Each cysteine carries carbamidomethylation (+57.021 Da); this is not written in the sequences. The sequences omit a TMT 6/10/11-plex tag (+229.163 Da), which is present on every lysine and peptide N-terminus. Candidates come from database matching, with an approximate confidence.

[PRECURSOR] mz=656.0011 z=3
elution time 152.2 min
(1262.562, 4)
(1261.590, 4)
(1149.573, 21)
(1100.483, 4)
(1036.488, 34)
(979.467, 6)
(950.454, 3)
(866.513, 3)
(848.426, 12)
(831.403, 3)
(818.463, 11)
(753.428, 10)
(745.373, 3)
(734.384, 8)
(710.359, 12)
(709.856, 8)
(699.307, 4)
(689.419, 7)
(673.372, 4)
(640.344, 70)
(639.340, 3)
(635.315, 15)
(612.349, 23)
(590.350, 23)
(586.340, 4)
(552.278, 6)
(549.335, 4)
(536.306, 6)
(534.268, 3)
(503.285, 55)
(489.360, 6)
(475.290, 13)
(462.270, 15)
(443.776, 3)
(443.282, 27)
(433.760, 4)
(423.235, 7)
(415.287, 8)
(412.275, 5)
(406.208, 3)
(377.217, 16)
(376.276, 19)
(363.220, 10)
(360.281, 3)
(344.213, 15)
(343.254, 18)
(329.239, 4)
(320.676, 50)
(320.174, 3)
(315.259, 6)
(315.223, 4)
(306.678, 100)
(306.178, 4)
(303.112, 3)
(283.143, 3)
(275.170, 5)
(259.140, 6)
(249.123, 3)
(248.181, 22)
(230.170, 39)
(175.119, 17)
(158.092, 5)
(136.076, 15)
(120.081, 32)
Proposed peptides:
1) LCHLLGMNVM(+15.99)EFTR (70%)
2) LCHLLGM(+15.99)NVMEFTR (30%)
The peaks do not settle the modification site.
Neutral mass: 1964.981 Da
Marked peaks under the best match: 640.344 (b(3)); 503.285 (b(2)); 320.676 (b(3)(2+)); 230.170 (cleaved tag); 1036.488 (y(9)-64); 120.081 (imm F); 612.349 (a(3)); 1149.573 (y(10)-64); 343.254 (b(1)); 175.119 (y(1)); 377.217 (b(4)(2+)); 635.315 (y(5)-64); 462.270 (b(6)(2+)); 475.290 (a(2)); 848.426 (y(7)-64); 753.428 (b(4)); 734.384 (y(6)-64); 423.235 (y(3)); 315.259 (a(1)); 979.467 (y(8)-64); 552.278 (y(4)); 259.140 (y(2)-17); 158.092 (y(1)-17); 1100.483 (y(9)); 433.760 (b(5)(2+)); 699.307 (y(5)); 303.112 (internal GMN); 249.123 (internal FT); 866.513 (b(5)); 406.208 (y(3)-17); 534.268 (y(4)-18)

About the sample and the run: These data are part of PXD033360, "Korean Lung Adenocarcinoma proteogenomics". Sampled organism(s): Homo sapiens. The sample: material: lung tissue; clinical group: never-smoker lung adenocarcinoma without EGFR or ALK alteration; extract: tryptic peptides, high-pH reversed-phase fraction, global proteome; fraction: 5. Peptides were generated by digestion with trypsin. Instrument: Q Exactive (fragmentation by HCD).